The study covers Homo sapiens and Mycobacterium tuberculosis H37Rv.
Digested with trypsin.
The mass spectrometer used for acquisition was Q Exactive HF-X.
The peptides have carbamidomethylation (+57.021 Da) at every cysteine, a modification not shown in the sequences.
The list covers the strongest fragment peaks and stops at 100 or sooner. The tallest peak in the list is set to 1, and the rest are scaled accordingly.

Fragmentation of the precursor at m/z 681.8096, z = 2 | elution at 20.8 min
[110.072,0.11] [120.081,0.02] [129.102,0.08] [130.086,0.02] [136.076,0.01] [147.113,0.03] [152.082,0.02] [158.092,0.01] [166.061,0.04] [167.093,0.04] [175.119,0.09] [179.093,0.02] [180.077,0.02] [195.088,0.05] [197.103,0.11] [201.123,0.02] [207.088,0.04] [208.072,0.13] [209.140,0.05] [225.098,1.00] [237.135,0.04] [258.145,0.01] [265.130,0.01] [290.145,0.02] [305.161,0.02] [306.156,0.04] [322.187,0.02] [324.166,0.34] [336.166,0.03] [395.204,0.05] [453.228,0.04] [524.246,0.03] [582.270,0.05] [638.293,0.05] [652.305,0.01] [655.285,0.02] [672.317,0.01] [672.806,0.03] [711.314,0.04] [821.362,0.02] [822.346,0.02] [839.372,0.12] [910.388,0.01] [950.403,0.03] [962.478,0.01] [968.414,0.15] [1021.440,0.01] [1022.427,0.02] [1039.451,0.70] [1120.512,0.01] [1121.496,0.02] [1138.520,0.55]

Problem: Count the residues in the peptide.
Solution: Residue count: 11.

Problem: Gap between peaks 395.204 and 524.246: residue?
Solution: Observed 129.042, residue mass 129.043, matched to glutamate (E).

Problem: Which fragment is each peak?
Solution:
y1: 175.119
y2: 322.187
y3: 453.228
y4: 582.270
y5: 711.314
y6: 839.372
y7: 968.414
y8: 1039.451
y9: 1138.520
y10++: 638.293
b2: 225.098
b3: 324.166
b4: 395.204
b5: 524.246
b6: 652.305
b8: 910.388
y1-NH3: 158.092
y2-NH3: 305.161
y6-H2O: 821.362
y6-NH3: 822.346
y7-H2O: 950.403
y8-H2O: 1021.440
y8-NH3: 1022.427
y9-H2O: 1120.512
y9-NH3: 1121.496
b2-H2O: 207.088
b3-H2O: 306.156
a2: 197.103
prec-H2O++: 672.806
internal HV-CO: 209.140
internal HV: 237.135
imm(H): 110.072
imm(F): 120.081

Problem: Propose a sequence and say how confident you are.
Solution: SHVAEQEEMFR, near certain

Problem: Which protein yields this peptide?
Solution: Inter-alpha-trypsin inhibitor heavy chain H4 (ITIH4, Q3T052, Bos taurus), residues 525 to 535.

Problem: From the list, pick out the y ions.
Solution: y1, y2, y3, y4, y5, y6, y7, y8, y9 and y10.